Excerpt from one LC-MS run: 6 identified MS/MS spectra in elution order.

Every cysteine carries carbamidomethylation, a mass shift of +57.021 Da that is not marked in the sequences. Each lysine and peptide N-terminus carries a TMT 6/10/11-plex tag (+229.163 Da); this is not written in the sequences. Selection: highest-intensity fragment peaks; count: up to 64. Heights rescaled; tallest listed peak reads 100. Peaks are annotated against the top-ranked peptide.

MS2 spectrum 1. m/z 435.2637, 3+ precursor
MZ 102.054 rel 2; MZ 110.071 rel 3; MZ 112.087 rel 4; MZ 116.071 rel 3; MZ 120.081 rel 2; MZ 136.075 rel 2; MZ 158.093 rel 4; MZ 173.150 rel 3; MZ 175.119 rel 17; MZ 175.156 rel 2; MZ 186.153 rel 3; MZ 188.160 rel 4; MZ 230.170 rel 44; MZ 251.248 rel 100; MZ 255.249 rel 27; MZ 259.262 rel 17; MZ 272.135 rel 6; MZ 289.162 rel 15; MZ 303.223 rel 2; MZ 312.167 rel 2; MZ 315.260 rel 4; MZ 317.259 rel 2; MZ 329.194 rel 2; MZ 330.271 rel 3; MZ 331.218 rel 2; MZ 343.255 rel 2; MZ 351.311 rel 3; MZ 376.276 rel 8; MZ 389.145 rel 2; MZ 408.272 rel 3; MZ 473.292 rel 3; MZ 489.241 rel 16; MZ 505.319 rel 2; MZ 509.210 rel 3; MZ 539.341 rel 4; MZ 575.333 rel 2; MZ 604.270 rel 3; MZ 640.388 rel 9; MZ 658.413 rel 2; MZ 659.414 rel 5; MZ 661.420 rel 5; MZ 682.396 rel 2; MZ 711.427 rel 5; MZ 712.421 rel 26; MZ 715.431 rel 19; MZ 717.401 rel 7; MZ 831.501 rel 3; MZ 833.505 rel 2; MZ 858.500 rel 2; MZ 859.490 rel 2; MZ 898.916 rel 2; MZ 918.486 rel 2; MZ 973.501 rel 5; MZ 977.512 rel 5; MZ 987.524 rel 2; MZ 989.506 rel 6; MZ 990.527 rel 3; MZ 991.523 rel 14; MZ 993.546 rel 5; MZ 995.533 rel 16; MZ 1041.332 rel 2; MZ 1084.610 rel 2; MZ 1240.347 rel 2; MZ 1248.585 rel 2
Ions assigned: y1 at 175.12 | y2 at 289.16 | y4 at 489.24 | y5 at 604.27 | b1 at 343.26 | b3^2+ at 408.27 | y1-17 at 158.09 | y2-17 at 272.14 | a1 at 315.26 | E immonium at 102.05 | R-17 immonium at 112.09 | intact tag at 230.17
Peptide call: LKDAENR
Match probability: 90%
Mods: only the fixed ones; Chemical formula: C50[13C]8H100N14[15N]2O17

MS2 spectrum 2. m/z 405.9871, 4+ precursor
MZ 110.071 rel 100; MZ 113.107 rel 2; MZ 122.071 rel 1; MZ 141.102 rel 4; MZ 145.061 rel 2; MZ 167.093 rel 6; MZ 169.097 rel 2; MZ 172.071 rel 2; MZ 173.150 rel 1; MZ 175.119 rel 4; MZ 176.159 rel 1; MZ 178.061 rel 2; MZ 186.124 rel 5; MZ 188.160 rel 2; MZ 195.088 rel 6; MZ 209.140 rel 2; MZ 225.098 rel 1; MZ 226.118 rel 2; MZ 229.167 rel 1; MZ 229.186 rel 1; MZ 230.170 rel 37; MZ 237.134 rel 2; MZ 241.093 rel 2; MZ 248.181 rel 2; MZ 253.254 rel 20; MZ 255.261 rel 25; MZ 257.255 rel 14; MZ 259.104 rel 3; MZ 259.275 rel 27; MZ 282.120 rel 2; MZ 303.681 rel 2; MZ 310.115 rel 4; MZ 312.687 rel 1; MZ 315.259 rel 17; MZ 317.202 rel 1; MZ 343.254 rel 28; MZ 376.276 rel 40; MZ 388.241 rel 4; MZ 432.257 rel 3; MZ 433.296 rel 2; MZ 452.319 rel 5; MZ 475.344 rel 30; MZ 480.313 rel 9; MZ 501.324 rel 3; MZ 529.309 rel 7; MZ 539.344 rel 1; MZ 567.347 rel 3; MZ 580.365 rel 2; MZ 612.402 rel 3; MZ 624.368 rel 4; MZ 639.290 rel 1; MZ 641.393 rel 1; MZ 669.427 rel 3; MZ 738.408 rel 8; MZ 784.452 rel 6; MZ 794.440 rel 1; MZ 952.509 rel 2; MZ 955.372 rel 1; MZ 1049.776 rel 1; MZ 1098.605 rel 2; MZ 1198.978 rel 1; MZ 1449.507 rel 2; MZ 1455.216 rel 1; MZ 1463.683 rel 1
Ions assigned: y1 at 376.28 | y2 at 475.34 | y3 at 612.40 | y4 at 669.43 | y5 at 784.45 | b1 at 343.25 | b2 at 480.31 | b3 at 567.35 | b4 at 624.37 | b4^2+ at 312.69 | b5 at 738.41 | b7 at 952.51 | b4-18^2+ at 303.68 | a1 at 315.26 | a2 at 452.32 | internal SG at 145.06 | internal GH-28 at 167.09 | internal GN at 172.07 | internal GH at 195.09 | internal HV-28 at 209.14 | internal HS at 225.10 | internal HV at 237.13 | internal SGN-18 at 241.09 | internal SGN at 259.10 | internal HSG at 282.12 | internal DGH at 310.12 | H immonium at 110.07 | intact tag at 230.17
Peptide call: LHSGNVDGHVK
Match probability: 99%
Mods: only the fixed ones; Chemical formula: C65[13C]8H119N19[15N]2O20

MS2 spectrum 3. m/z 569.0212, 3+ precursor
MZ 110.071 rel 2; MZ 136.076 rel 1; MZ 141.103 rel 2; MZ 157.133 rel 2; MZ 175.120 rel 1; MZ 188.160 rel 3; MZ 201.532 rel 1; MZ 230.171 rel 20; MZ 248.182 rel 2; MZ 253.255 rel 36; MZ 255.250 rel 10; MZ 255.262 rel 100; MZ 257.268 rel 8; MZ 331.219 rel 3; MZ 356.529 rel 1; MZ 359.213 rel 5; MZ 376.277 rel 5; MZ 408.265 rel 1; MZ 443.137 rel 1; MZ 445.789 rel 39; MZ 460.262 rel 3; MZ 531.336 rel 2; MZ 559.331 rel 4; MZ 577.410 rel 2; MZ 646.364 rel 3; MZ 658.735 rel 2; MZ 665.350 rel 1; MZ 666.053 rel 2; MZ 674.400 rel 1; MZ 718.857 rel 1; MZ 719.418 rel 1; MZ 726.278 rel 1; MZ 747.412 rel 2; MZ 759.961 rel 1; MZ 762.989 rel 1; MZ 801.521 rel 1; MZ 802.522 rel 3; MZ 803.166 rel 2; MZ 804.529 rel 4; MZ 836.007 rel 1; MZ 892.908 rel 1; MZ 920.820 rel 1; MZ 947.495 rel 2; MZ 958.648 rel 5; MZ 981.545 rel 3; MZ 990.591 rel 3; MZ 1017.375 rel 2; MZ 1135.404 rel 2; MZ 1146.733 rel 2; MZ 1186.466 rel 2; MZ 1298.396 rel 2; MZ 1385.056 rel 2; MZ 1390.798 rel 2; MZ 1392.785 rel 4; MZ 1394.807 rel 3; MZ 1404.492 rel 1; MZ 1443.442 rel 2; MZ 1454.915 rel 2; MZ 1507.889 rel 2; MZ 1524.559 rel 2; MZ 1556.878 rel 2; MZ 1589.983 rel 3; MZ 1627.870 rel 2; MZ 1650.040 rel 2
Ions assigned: y1 at 376.28 | y4 at 958.65 | y6 at 1146.73 | b1 at 359.21 | b2 at 460.26 | b3 at 559.33 | b4 at 646.36 | b5 at 747.41 | a1 at 331.22 | a3 at 531.34 | a5 at 719.42 | intact tag at 230.17
Peptide call: ETVSTPQKK
Match probability: 90%
Mods: only the fixed ones; Chemical formula: C67[13C]12H136N15[15N]3O22; Source protein: Histone H1/5 (MGAL_10B007301, A0A8B6ETA9)

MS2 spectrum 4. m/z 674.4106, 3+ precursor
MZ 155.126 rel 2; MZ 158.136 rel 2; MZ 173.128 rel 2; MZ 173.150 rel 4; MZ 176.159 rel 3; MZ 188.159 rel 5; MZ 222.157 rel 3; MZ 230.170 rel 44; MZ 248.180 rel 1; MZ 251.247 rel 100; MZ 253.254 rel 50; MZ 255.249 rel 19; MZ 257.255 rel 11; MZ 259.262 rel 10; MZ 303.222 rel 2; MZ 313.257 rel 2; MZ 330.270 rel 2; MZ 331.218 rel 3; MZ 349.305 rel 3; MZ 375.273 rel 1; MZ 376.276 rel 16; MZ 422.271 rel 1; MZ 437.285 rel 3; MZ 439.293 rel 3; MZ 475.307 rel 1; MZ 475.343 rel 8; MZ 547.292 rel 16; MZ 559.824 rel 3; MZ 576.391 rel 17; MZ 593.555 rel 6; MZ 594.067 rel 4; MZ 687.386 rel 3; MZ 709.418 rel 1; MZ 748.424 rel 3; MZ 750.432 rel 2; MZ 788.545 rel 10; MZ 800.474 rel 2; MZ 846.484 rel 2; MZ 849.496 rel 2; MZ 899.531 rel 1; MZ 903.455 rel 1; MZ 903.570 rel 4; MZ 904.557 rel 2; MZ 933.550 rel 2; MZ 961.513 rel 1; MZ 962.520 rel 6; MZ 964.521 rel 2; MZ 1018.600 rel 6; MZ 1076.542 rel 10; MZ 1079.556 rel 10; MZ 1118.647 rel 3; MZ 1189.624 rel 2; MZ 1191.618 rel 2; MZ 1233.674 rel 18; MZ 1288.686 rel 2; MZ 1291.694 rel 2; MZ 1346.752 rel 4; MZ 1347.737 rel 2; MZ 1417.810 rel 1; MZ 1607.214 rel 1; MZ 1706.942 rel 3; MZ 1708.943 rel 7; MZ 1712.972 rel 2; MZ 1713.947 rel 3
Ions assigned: y1 at 376.28 | y2 at 475.34 | y3 at 576.39 | y5 at 788.55 | y6 at 903.57 | y7 at 1018.60 | b1 at 331.22 | b3 at 547.29 | b4 at 904.56 | b6 at 1118.65 | b6^2+ at 559.82 | b7 at 1233.67 | b8 at 1346.75 | a1 at 303.22 | internal DKVD at 687.39 | intact tag at 230.17
Peptide call: TTDKVDDIVTVK
Match probability: 99%
Mods: only the fixed ones; Chemical formula: C81[13C]12H160N17[15N]3O28; Source protein: Coactosin-like protein (MGAL_10B065648, A0A8B6FSW2)

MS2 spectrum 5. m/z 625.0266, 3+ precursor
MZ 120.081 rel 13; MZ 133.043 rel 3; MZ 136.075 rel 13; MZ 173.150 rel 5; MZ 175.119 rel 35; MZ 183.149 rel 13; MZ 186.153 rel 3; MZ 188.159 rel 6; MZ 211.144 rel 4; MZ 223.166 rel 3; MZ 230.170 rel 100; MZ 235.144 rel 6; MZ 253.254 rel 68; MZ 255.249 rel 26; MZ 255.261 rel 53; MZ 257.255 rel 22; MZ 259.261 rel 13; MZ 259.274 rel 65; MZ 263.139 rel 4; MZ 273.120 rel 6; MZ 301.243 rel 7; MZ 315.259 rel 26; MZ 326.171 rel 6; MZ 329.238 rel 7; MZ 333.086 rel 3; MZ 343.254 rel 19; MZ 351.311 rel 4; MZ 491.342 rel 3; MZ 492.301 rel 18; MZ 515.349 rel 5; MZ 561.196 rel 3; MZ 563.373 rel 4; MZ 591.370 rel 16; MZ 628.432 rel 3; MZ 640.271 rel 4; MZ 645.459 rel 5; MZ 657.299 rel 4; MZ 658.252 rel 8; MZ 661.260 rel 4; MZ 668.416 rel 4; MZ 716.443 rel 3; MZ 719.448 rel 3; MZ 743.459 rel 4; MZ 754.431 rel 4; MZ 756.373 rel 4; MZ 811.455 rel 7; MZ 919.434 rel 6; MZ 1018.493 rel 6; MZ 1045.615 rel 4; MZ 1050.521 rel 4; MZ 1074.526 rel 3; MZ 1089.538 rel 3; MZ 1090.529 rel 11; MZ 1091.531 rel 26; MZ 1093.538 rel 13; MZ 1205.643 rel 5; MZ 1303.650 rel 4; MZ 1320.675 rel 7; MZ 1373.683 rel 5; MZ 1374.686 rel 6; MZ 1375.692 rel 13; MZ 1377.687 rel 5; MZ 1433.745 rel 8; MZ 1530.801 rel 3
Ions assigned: y1 at 175.12 | y3 at 645.46 | y7 at 1045.62 | y8 at 1205.64 | y9 at 1320.68 | y10 at 1433.75 | y11 at 1530.80 | b1 at 343.25 | b4 at 668.42 | y2-17 at 515.35 | y3-17 at 628.43 | y4-17 at 743.46 | y9-17 at 1303.65 | a1 at 315.26 | C(cam) immonium at 133.04 | intact tag at 230.17
Peptide call: IPIDCGDIDIKR
Match probability: 99%
Mods: only the fixed ones; Chemical formula: C76[13C]8H143N19[15N]2O24S

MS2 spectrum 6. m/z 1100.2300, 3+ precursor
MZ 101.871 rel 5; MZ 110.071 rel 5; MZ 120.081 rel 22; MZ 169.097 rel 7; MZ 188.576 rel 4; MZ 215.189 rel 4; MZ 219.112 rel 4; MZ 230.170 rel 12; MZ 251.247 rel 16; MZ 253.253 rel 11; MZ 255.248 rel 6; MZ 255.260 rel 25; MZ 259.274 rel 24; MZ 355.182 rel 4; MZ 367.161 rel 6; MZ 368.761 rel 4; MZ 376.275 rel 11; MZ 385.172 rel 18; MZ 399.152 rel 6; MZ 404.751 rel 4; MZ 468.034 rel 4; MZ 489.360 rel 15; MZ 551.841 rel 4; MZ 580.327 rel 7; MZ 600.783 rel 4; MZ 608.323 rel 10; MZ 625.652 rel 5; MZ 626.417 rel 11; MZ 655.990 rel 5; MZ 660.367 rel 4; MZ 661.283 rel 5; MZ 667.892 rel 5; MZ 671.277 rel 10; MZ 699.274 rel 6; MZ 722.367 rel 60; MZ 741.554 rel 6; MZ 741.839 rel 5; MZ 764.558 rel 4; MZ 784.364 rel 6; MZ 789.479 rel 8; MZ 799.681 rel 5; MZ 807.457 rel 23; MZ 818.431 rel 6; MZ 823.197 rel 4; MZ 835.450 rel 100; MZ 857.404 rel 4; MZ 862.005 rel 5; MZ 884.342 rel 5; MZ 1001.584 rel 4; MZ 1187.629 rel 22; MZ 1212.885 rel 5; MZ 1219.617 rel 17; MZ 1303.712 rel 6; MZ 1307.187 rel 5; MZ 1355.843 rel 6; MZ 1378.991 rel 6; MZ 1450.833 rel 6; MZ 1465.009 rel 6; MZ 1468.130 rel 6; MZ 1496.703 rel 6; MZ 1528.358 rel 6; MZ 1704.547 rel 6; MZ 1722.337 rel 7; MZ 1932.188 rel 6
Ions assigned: y1 at 376.28 | y2 at 489.36 | y3 at 626.42 | y4 at 789.48 | y8 at 1187.63 | b3 at 608.32 | b4 at 722.37 | b5 at 835.45 | b9 at 1219.62 | b5-17 at 818.43 | a3 at 580.33 | a5 at 807.46 | internal PA at 169.10 | internal AF at 219.11 | internal PATD at 385.17 | internal PEGD at 399.15 | internal PATDFE at 661.28 | internal PEGDYH at 699.27 | H immonium at 110.07 | F immonium at 120.08 | intact tag at 230.17
Peptide call: NTYNLPATDFEVDAAFLPEGDYHIK
Match probability: 90%
Mods: only the fixed ones; Chemical formula: C146[13C]8H226N32[15N]2O46; Source protein: Ganglioside GM2 activator (MGAL_10B020511, A0A8B6EEW7)

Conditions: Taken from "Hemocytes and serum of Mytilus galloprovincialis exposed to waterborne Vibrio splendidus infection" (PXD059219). Source organism: Mytilus galloprovincialis. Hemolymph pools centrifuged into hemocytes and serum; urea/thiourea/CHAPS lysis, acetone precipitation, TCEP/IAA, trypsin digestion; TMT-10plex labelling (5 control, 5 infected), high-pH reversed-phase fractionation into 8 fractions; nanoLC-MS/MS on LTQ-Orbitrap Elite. Sample conditions: run type: fraction series; material: hemocytes; tmt mix: 5 control and 5 Vibrio splendidus infected pools; fraction: high pH fraction 5. Digest: trypsin. Acquisition was done on LTQ Orbitrap Elite.